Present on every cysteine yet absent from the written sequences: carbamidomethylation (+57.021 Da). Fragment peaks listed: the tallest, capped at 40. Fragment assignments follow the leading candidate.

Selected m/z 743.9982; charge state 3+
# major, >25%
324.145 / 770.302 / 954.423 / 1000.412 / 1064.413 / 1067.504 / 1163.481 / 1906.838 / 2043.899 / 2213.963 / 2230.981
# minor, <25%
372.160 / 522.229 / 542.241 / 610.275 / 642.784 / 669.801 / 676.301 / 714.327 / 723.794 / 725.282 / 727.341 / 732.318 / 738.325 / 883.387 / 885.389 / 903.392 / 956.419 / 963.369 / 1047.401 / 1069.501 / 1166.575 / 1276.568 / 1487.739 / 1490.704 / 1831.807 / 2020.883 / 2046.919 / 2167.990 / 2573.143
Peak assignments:
324.15  b2
610.28  b5
714.33  b12^2
738.33  prec-NH3^3
770.30  b6
883.39  b7
903.39  y15^2
954.42  b8
963.37  y7
1000.41  y8-CH4SO
1064.41  y8
1067.50  b9
1163.48  y9
1166.58  b10
1276.57  y10
1906.84  y16
2043.90  y17
Top candidate: WHTANCLALVTCM(+15.99)NEEHK
Certainty: confident
Other contenders: -
Calculated mass: 2228.9765 Da | Intensity explained: 59% | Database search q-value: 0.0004 | Protein match: Midasin (Mdn1, A2ANY6) | Position in protein: 185-202 | Neutral mass: 2228.973 Da | Order not fixed by the main ion series: A4-N5, M13-K18

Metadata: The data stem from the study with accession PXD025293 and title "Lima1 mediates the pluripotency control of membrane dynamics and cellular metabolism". Biological source: Mus musculus. Conditions of this sample: treatment: proximity-dependent biotinylation of Lima1 interactors; extract: anti-biotin antibody enrichment of biotinylated peptides. Digestion was done with trypsin. What were the spectra measured on? timsTOF Pro. Fragments with a clear isotope pattern were recalculated as singly charged ions.